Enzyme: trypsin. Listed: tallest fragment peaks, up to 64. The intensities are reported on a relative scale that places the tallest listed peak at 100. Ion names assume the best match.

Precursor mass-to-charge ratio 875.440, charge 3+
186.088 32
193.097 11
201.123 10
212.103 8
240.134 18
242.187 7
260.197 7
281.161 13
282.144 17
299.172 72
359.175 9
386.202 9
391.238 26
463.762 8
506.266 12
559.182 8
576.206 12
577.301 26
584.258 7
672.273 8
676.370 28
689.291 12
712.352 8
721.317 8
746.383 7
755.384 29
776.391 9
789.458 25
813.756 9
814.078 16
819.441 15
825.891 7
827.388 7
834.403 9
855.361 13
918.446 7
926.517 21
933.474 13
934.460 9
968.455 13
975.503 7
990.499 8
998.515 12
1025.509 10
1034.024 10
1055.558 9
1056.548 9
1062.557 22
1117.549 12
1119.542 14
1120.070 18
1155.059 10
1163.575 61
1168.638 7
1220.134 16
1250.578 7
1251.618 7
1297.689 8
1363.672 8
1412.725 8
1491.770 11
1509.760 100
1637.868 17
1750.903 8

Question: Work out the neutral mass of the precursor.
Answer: 2623.298 Da = 3 × (m/z − 1.00728).

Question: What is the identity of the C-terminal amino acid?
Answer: Lysine, written K.

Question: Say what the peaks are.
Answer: 186.088 [b_2], 201.123 [int(LS)], 242.187 [y_2-18], 260.197 [y_2], 281.161 [b_3-18], 282.144 [b_3-17], 299.172 [b_3], 359.175 [int(NML)], 386.202 [b_4], 391.238 [y_3], 463.762 [y_8(2+)], 506.266 [y_4], 577.301 [y_5], 584.258 [int(PDELE)], 676.370 [y_6], 721.317 [int(PDELEH)], 746.383 [y_13-18(2+)], 755.384 [y_13(2+)], 776.391 [b_15-18(2+)], 789.458 [y_7], 819.441 [y_14(2+)], 918.446 [b_17(2+)], 926.517 [y_8], 998.515 [y_17(2+)], 1025.509 [y_18-17(2+)], 1034.024 [y_18(2+)], 1055.558 [y_9], 1062.557 [y_19(2+)], 1117.549 [b_21(2+)], 1120.070 [y_20(2+)], 1155.059 [y_21-17(2+)], 1163.575 [y_21(2+)], 1168.638 [y_10], 1220.134 [y_22(2+)], 1297.689 [y_11], 1412.725 [y_12], 1491.770 [y_13-18], 1509.760 [y_13], 1637.868 [y_14]

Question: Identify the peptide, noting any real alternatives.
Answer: NALSDGANMLKPDELEHLVADMLK
How sure: 99%
Other candidates: nothing close

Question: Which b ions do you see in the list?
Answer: b2, b3, b4, b17 and b21.